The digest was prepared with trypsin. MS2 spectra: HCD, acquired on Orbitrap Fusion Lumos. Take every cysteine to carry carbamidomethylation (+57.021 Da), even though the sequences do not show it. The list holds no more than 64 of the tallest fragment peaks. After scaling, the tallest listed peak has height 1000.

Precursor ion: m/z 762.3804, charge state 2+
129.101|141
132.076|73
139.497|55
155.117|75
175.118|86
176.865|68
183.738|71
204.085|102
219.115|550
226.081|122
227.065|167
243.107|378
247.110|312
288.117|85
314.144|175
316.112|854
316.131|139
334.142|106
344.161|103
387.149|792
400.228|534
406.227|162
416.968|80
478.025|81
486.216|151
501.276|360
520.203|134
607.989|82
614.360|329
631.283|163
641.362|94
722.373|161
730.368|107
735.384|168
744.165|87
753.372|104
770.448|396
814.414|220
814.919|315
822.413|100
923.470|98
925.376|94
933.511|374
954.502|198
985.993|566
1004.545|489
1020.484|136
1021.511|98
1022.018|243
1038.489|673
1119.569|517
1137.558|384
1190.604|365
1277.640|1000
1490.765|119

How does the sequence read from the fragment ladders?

The precursor at m/z 762.3804, charge 2+, has a neutral mass of 1522.746 Da.

y-ion ladder, read starting at the C-terminus, from H2O plus a proton (19.018):
y1 175.118: +156.100 = R
y ion 400.228: +225.110 = maybe P + Q; order not shown
y ion 501.276: +101.048 = T
y ion 614.360: +113.084 = L/I
y ion 770.448: +156.088 = maybe R, or G + V; order not shown
y ion 933.511: +163.063 = Y
y ion 1004.545: +71.034 = A
y ion 1119.569: +115.024 = D
y ion 1190.604: +71.035 = A
y ion 1277.640: +87.036 = S
Delta mass, final y ion to intact peptide (MH+): 246.11 = maybe M(+15.99) + V; order not shown

Reading from the N-terminal end, the b series starts at a proton (1.007):
b2 247.110: +246.103 = maybe M(+15.99) + V; order not shown
b3 334.142: +87.032 = S
b ion 520.203: +186.061 = maybe W, or A + D, or E + G; order not shown

From these steps alone: [gap 246.103]SADAY[gap 156.088]LT[gap 225.110]R. I and L are not distinguished.

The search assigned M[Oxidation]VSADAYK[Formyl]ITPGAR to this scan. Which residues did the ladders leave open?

246.103: M[Oxidation]V, 246.104 by calculation
156.088: K[Formyl], 156.090 by calculation
225.110: PGA, 225.111 by calculation
Peptide mass: 1522.745 Da (calculated).

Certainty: 0.90
Peaks accounted for:
ion	m/z
y1	175.118
a2	219.115
b2	247.110
b3-H2O	316.131
b3	334.142
y4	400.228
y5	501.276
b5	520.203
y6	614.360
b12-NH3++	631.283
precursor-H2O++	753.372
y7	770.448
y8	933.511
y9	1004.545
y10	1119.569
y11	1190.604
y12	1277.640